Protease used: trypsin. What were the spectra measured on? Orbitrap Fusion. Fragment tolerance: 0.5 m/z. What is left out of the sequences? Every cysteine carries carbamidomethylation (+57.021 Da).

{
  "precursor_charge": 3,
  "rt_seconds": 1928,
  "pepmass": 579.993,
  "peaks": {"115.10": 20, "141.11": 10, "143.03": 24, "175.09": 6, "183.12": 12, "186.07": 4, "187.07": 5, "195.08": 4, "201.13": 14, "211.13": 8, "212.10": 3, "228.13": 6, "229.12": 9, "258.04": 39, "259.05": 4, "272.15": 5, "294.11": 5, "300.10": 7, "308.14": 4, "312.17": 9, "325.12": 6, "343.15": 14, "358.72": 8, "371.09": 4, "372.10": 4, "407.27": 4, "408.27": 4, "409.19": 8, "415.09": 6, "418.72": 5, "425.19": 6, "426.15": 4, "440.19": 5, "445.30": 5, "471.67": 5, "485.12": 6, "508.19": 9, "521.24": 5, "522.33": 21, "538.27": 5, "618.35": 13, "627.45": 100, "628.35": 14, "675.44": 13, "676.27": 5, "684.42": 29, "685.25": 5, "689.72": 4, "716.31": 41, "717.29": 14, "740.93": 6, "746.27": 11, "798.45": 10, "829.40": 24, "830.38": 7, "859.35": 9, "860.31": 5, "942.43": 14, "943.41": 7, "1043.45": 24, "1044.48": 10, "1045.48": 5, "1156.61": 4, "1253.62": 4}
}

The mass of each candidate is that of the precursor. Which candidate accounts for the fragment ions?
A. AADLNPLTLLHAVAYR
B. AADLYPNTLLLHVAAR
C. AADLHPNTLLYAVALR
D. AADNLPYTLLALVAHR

Choice A (AADLNPLTLLHAVAYR). In terms of matched b and y ions, the counts are 21 for A, 7 for B, 8 for C and 11 for D.

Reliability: 99%
What each peak is: y(1)+ (175.09); y(3)+ (409.19); y(4)+ (508.19); y(6)+ (716.31); y(6)++ (358.72); y(7)+ (829.40); y(8)+ (942.43); y(8)++ (471.67); y(9)+ (1043.45); y(9)++ (522.33); y(10)+ (1156.61); y(11)+ (1253.62); y(11)++ (627.45); y(12)++ (684.42); y(13)++ (740.93); y(14)++ (798.45); b(2)+ (143.03); b(3)+ (258.04); b(4)+ (371.09); b(5)+ (485.12); y(11)-H2O++ (618.35); y(12)-H2O++ (675.44); a(2)+ (115.10); a(4)+ (343.15); y(6)+ iso1 (717.29); y(7)+ iso1 (830.38); y(8)+ iso1 (943.41); y(9)+ iso1 (1044.48)